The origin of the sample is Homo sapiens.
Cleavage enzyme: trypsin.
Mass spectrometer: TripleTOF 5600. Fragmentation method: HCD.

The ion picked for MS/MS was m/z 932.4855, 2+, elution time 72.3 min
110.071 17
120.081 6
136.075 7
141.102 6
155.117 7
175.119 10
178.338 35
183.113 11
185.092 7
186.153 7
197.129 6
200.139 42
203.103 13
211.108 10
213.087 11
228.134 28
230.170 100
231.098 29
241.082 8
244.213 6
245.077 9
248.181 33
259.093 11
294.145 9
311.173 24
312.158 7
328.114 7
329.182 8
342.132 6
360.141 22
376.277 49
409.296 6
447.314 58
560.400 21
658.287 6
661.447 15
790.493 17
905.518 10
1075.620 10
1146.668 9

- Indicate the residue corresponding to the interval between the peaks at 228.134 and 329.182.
  Spacing 101.048 -> threonine (T), residue mass 101.048.

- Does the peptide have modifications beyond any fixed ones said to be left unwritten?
  Reportable modification: yes; a TMT 6/10/11-plex tag on K15.

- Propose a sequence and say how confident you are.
  NLTEEMAGLDETIAK[TMT6plex], firm, 99%

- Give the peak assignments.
  a2: 200.139
int(TE-CO): 203.103
b2-NH3: 211.108
int(TE-H2O): 213.087
b2: 228.134
intact tag: 230.170
int(TE): 231.098
int(EE-H2O): 241.082
int(DE): 245.077
int(EE): 259.093
b3-H2O: 311.173
b3-NH3: 312.158
b3: 329.182
int(TEE-H2O): 342.132
int(TEE): 360.141
y1: 376.277
y2: 447.314
y3: 560.400
y4: 661.447
y5: 790.493
y6: 905.518
y8: 1075.620
y9: 1146.668

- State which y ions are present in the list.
  y1, y2, y3, y4, y5, y6, y8 and y9.

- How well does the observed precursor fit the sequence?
  The computed m/z is 932.4822; the error is therefore +3.5 ppm.

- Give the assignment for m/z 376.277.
  Identity of m/z 376.277: y1 - the last residue (K), charge 1+.

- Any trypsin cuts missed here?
  No missed cleavages.